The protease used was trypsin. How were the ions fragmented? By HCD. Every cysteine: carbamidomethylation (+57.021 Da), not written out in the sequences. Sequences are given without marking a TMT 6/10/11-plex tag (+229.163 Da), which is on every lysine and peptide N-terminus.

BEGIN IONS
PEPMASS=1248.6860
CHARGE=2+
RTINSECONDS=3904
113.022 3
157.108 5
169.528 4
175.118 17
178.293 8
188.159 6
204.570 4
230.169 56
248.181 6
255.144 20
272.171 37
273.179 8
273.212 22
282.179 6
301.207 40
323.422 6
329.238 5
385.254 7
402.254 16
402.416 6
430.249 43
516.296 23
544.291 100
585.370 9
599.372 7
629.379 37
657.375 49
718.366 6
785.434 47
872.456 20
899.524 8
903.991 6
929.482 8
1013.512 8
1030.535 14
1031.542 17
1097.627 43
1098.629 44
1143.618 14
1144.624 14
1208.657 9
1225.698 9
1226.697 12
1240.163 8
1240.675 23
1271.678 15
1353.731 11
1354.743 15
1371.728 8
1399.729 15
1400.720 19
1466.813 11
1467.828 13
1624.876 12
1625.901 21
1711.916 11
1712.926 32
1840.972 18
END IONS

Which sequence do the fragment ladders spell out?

The precursor m/z of 1248.6860 at charge 2+ translates to a neutral mass of 2495.357 Da.

y series from the C-terminal end, starting value H2O + H+ (19.018):
y1 175.118: +156.100 = R
y2 272.171: +97.053 = P
y3 385.254: +113.083 = L/I
y5 585.370: +200.116 = a gap (could be L/I + S, or T + V, in either order)
y? 899.524: +314.154 = a gap (could be Q + W, in either order)
y? 1097.627: +198.103 = a gap (could be P + T, in either order)
y? 1225.698: +128.071 = Q
Step from the final y ion to the whole peptide (MH+): 1270.67 = a gap that this step does not resolve

b ladder (N-terminus first), start = proton (1.007):
b1 301.207: +300.200 = A with the terminal +229.16
b2 430.249: +129.042 = E
b3 544.291: +114.042 = N
b4 657.375: +113.084 = L/I
b5 785.434: +128.059 = Q
b6 872.456: +87.022 = S
b7 929.482: +57.026 = G
b8 1030.535: +101.053 = T
b9 1143.618: +113.083 = L/I
b10 1271.678: +128.060 = Q
b11 1399.729: +128.051 = Q

Partial sequence: AENLQSGTLQQ(198.103 Da)(314.154 Da)(200.116 Da)LPR. L stands for leucine or isoleucine, which have the same mass.

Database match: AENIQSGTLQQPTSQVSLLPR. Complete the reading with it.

- PT: calculated 198.100, observed 198.103
- SQV: calculated 314.159, observed 314.154
- SL: calculated 200.116, observed 200.116
Its calculated mass is 2495.355 Da, and the precursor gives 2495.357.

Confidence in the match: high, 99%
Peak assignments: y1 +R = 175.118; y2 +P = 272.171; y3 +L = 385.254; y5 +SL = 585.370; y8 +SQV = 899.524; y10 +PT = 1097.627; y11 +Q = 1225.698; y12 +Q = 1353.731; y13 +L = 1466.813; y15 +GT = 1624.876; y16 +S = 1711.916; b1 +A = 301.207; b2 +E = 430.249; b3 +N = 544.291; b4 +I = 657.375; b5 +Q = 785.434; b6 +S = 872.456; b7 +G = 929.482; b8 +T = 1030.535; b9 +L = 1143.618; b10 +Q = 1271.678; b11 +Q = 1399.729; y1-H2O = 157.108; y2-NH3 = 255.144; y11-NH3 = 1208.657; b8-NH3 = 1013.512; a1 = 273.212; a2 = 402.254; a3 = 516.296; a4 = 629.379; precursor-NH3^2 = 1240.163; whole tag = 230.169; b8 13C = 1031.542; y10 13C = 1098.629; b9 13C = 1144.624; y11 13C = 1226.697; precursor-NH3^2 13C = 1240.675; y12 13C = 1354.743; y13 13C = 1467.828